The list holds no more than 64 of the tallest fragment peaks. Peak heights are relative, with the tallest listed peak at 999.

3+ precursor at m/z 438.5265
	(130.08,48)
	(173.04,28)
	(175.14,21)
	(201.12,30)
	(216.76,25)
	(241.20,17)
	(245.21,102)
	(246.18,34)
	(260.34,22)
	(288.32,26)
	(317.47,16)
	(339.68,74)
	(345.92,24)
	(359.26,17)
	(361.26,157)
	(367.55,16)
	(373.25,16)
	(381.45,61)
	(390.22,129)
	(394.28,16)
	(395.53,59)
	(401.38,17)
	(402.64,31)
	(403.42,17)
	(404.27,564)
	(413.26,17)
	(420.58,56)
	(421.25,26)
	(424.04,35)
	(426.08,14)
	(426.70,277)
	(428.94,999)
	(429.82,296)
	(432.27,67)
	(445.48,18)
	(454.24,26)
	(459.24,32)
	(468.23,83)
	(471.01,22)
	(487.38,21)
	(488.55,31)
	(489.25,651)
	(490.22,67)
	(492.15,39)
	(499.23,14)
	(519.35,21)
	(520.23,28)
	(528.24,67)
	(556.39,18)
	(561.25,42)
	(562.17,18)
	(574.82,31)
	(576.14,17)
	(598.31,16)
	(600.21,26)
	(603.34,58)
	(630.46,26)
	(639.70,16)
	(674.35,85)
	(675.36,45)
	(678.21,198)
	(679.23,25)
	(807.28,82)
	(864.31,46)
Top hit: EENHWEGAWR (99%)
Monoisotopic mass: 1312.5585 Da; Matched intensity: 41%; Backbone bonds with an ion: 6 of 9; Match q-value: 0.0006; Measured neutral mass: 1312.558 Da
Peaks accounted for: 175.14 [y1] | 361.26 [y2] | 432.27 [y3] | 489.25 [y4] | 245.21 [y4^2+] | 402.64 [y6^2+] | 528.24 [y8^2+] | 678.21 [b5-H2O] | 807.28 [b6-H2O] | 404.27 [b6-H2O^2+] | 864.31 [b7-H2O] | 468.23 [b8-H2O^2+] | 490.22 [y4 iso1] | 679.23 [b5-H2O iso1]

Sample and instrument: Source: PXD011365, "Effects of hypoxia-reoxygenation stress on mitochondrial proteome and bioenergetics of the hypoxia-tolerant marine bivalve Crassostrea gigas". The sample comes from Magallana gigas. Experimental condition: material: gill mitochondria; extract: phosphoprotein-enriched mitochondrial proteins. Digestion enzyme: trypsin. Fragment masses are of low resolution, good to about 0.5 m/z.